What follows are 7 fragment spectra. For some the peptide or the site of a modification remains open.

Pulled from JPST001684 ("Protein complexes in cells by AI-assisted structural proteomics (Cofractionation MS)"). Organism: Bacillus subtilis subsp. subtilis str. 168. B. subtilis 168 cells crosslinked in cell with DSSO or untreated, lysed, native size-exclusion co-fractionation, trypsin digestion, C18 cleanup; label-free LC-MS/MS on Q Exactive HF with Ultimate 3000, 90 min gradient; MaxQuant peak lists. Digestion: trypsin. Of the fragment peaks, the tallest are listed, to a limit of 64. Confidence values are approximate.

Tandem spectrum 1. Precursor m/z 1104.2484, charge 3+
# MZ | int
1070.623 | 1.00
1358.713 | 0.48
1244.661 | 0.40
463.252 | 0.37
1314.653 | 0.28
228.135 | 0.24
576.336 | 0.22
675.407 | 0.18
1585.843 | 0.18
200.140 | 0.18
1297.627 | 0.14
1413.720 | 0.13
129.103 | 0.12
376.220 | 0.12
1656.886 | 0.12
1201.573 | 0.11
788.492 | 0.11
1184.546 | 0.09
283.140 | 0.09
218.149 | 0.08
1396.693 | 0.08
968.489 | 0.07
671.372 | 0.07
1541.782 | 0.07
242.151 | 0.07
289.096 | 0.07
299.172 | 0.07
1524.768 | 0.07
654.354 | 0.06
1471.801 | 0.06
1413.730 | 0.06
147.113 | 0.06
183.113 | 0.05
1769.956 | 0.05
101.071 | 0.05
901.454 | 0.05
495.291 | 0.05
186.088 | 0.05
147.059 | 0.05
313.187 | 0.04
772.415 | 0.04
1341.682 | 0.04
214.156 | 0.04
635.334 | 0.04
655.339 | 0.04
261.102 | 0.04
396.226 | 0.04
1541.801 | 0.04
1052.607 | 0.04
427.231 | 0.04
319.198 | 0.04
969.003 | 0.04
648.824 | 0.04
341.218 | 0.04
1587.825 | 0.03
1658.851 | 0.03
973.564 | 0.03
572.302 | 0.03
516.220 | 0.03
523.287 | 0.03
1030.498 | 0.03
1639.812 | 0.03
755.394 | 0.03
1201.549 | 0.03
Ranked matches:
  QVTDKVTEEGNLVQLANLNC[+71.0371]PGQIVISGTAK	90%
Matched peaks: a1 (101.071); y1-H2O (129.103); y1 (147.113); internal-AN (186.088); a2 (200.140); internal-QL-CO (214.156); y2 (218.149); b2 (228.135); internal-QL (242.151); internal-NC[+71.0371]-CO (261.102); internal-PGQ (283.140); internal-NC[+71.0371] (289.096); internal-LAN (299.172); internal-QLA (313.187); y3 (319.198); internal-LVQ (341.218); y4 (376.220); internal-PGQI (396.226); internal-QLAN (427.231); y5 (463.252); internal-PGQIV (495.291); b5 (572.302); y6 (576.336); b12-H2O++ (648.824); b6-NH3 (654.354); b6 (671.372); y7 (675.407); b7-NH3 (755.394); b7 (772.415); y8 (788.492); b8 (901.454); y10 (973.564); b9 (1030.498); y11-H2O (1052.607); y11 (1070.623); b11-NH3 (1184.546); b11 (1201.573); y12 (1244.661); b12-NH3 (1297.627); b12 (1314.653); y13-NH3 (1341.682); y13 (1358.713); b13-NH3 (1396.693); b13 (1413.720); y14 (1471.801); b14-NH3 (1524.768); b14 (1541.782); y15 (1585.843); y16 (1656.886); y17 (1769.956)

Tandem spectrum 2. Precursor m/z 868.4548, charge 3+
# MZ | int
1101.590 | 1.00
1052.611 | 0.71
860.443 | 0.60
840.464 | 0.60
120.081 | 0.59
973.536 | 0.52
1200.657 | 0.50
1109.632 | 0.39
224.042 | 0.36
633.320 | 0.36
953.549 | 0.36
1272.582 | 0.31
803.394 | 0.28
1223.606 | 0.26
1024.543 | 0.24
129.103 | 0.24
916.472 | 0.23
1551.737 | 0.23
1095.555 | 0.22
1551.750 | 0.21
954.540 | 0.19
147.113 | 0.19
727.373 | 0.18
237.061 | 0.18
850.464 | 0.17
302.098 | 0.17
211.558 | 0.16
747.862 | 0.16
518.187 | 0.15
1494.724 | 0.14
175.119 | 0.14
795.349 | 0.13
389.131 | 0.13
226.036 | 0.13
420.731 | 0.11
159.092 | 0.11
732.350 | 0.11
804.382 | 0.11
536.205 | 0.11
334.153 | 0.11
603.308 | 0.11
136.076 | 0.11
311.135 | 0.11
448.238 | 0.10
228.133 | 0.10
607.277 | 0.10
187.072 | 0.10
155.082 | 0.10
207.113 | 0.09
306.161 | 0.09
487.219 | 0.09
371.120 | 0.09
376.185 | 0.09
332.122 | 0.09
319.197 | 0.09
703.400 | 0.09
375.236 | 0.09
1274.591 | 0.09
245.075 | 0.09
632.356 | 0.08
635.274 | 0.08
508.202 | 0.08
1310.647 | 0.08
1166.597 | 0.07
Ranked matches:
  RLAAEEGILVGPSSGAAC[+71.0371]FAAIETAK	90%
Matched peaks: F immonium (120.081); y1-H2O (129.103); y1 (147.113); y3 (319.197); b8++ (420.731); y4 (448.238); y12-H2O++ (603.308); y6 (632.356); y7 (703.400); b7 (727.373); y15++ (747.862); b8 (840.464); y8 (850.464); b9 (953.549); b10 (1052.611); y10 (1095.555); b11 (1109.632); y11 (1166.597); y12 (1223.606); y13 (1310.647); y15 (1494.724); y16 (1551.750)

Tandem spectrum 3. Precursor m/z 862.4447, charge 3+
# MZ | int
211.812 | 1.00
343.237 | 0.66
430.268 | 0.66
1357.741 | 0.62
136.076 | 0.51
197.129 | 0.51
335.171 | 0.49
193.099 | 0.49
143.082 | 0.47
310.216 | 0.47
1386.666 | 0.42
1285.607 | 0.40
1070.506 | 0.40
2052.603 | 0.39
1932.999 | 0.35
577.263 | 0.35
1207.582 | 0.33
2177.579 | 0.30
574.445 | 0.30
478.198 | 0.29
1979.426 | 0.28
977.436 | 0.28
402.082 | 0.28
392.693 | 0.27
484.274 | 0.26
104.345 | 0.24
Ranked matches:
  AAGYDVITPVIVTNTDQYSFSPVK	90%
Molecular formula: C118H181N27O38; Calculated monoisotopic mass: 2584.3061 Da; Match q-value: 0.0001
Matched peaks: Y immonium (136.076); b2 (143.082); internal-PVI (310.216); y3 (343.237); y4 (430.268); b5 (478.198); b6 (577.263); y9 (1070.506); y11 (1285.607); y12 (1386.666)

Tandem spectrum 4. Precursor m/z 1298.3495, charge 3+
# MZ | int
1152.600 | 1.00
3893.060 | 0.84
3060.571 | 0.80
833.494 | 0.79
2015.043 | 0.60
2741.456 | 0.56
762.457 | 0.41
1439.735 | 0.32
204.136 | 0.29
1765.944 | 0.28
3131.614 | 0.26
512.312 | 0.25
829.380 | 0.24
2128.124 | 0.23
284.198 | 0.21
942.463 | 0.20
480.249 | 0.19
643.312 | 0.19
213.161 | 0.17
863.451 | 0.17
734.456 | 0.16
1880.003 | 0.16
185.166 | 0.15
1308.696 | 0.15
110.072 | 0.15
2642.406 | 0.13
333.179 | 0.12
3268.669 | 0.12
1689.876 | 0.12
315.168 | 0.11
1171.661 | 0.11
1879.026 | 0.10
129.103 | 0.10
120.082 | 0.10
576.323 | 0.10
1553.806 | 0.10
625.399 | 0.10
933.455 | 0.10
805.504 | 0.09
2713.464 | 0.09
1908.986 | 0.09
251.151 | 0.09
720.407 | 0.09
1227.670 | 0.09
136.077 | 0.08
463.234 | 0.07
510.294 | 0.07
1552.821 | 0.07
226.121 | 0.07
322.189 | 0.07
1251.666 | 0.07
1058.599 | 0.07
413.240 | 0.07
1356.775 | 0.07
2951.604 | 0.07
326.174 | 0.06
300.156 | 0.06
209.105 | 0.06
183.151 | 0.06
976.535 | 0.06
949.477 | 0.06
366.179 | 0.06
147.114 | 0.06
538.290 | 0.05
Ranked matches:
  VIALDLHAPQIQGFFDIPIDHLMGVPILGEYFEGK	99%
Molecular formula: C184H278N42O49S; Calculated monoisotopic mass: 3892.0274 Da; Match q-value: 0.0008
Matched peaks: H immonium (110.072); F immonium (120.082); y1-H2O (129.103); Y immonium (136.077); y1 (147.114); a2 (185.166); y2 (204.136); internal-HA (209.105); b2 (213.161); internal-PQ (226.121); internal-LH (251.151); b3 (284.198); internal-ALD (300.156); y3-H2O (315.168); internal-LHA (322.189); internal-DIP (326.174); y3 (333.179); internal-DLH (366.179); internal-IALD (413.240); internal-PIDH (463.234); y4 (480.249); internal-PILGE (510.294); b5 (512.312); b6 (625.399); y5 (643.312); a7 (734.456); b7 (762.457); a8 (805.504); y7 (829.380); b8 (833.494); y8 (942.463); b10 (1058.599); y10 (1152.600); b22++ (1227.670); y11 (1251.666); y12 (1308.696); b13 (1356.775); y13 (1439.735); y14 (1552.821); y15 (1689.876); b16 (1765.944); b17 (1879.026); y18 (2015.043); y19 (2128.124); b24 (2642.406); a25 (2713.464); b25 (2741.456); b27 (2951.604); y27 (3060.571); y28 (3131.614); y29 (3268.669); prec (3893.060)

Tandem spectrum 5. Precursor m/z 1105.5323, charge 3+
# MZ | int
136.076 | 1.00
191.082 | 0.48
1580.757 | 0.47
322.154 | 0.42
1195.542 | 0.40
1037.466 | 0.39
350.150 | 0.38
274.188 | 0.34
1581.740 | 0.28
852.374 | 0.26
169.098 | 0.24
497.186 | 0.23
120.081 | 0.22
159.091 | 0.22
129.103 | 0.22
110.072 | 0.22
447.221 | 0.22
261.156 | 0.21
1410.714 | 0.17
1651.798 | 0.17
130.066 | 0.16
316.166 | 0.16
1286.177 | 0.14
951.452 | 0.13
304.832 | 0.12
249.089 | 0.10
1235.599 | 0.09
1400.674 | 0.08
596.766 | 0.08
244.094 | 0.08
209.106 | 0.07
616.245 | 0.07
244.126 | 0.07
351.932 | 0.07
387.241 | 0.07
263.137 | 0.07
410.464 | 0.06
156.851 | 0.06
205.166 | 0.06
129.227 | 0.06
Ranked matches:
  YWM(+15.99)TFNEINVVLHAPFTGGGLVFEEGENK	90%
Molecular formula: C153H220N36O45S; Calculated monoisotopic mass: 3313.5754 Da; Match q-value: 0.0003
Matched peaks: H immonium (110.072); F immonium (120.081); y1-H2O (129.103); Y immonium (136.076); W immonium (159.091); internal-AP (169.098); internal-NE (244.094); y2-NH3 (244.126); internal-M(+15.99)T (249.089); y2 (261.156); internal-APF (316.166); a2 (322.154); b2 (350.150); y4 (447.221); b3 (497.186); y7 (852.374); y8 (951.452); y12 (1235.599); y15 (1580.757); y16 (1651.798)

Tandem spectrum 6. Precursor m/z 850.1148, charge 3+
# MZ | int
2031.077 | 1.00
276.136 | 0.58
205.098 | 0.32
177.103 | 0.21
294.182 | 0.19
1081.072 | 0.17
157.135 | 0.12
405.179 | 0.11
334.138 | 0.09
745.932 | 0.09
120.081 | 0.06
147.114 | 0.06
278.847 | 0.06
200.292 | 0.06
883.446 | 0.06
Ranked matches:
  GFAIEPEEGEVVSPVRGSVTTIFK	60%
Matched peaks: F immonium (120.081); y1 (147.114); a2 (177.103); b2 (205.098); b3 (276.136); y2 (294.182); y19 (2031.077)

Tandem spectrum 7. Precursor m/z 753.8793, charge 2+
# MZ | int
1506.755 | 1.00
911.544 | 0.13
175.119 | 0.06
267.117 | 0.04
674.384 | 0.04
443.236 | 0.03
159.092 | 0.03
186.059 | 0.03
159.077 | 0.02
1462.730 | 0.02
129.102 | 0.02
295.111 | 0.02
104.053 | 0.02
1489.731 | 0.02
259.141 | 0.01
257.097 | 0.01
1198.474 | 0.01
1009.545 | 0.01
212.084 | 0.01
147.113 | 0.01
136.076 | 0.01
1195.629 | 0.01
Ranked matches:
  MYWDRPAPTITR	90%
Molecular formula: C68H103N19O18S; Calculated monoisotopic mass: 1505.7449 Da; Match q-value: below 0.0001
Matched peaks: M immonium (104.053); Y immonium (136.076); W immonium (159.092); y1 (175.119); y2-NH3 (259.141); a2 (267.117); b2 (295.111); y8 (911.544); y9-NH3 (1009.545); y10-NH3 (1195.629); prec (1506.755)